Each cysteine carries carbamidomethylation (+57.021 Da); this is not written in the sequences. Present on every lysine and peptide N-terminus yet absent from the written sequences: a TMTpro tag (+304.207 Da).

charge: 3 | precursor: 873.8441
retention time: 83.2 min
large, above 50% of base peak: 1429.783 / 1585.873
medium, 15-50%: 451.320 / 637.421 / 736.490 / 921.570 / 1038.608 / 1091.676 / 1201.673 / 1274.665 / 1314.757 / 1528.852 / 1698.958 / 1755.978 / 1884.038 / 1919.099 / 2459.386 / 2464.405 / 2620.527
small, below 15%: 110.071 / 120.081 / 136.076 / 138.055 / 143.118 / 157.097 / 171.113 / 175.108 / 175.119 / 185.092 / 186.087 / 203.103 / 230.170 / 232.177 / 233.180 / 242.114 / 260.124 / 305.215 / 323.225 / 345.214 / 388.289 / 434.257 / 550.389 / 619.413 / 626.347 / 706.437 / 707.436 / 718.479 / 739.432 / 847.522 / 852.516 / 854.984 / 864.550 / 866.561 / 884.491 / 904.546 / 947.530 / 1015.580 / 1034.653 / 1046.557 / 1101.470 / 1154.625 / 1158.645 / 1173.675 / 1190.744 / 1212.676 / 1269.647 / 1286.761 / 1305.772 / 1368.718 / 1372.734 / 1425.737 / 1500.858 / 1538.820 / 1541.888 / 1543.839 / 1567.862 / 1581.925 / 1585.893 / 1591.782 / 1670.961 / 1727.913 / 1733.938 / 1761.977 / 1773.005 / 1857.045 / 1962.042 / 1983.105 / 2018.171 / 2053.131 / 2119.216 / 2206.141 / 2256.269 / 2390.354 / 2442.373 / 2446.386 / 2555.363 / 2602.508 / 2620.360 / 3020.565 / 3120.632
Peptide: EKGDYLDVGIGQVSVK
Probability: 99%
Formula: C99[13C]21H198N22[15N]6O35
Mass error: +0.1 ppm
Matched intensity: 64%
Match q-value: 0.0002
Neutral mass: 2618.510 Da
Assignments: imm(Y) at 136.076; GI-CO internal at 143.118; VG internal at 157.097; GI internal at 171.113; GQ internal at 186.087; whole tag at 305.215; b1 at 434.257; y1 at 451.320; y2 at 550.389; y3-H2O at 619.413; y3 at 637.421; y4-H2O at 718.479; y4 at 736.490; y5-NH3 at 847.522; y5 at 864.550; b2 at 866.561; y6-NH3 at 904.546; y6 at 921.570; y7 at 1034.653; b4 at 1038.608; y8 at 1091.676; a5 at 1173.675; y9 at 1190.744; b5 at 1201.673; a6 at 1286.761; y10 at 1305.772; b6 at 1314.757; b7 at 1429.783; a8 at 1500.858; b8 at 1528.852; b9-H2O at 1567.862; y12 at 1581.925; b9 at 1585.873; a10 at 1670.961; b10 at 1698.958; b11 at 1755.978; b12 at 1884.038; b13 at 1983.105

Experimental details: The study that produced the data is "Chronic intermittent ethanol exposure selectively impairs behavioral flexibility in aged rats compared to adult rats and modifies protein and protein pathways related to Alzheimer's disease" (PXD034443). The specimen is from Rattus norvegicus. Conditions of this sample: material: hippocampus; time: young adult (8 weeks old at start); tmt mix: ethanol gavage and water gavage rats; fraction: 5. Proteins were digested with trypsin. Tandem mass spectra were obtained on Q Exactive HF.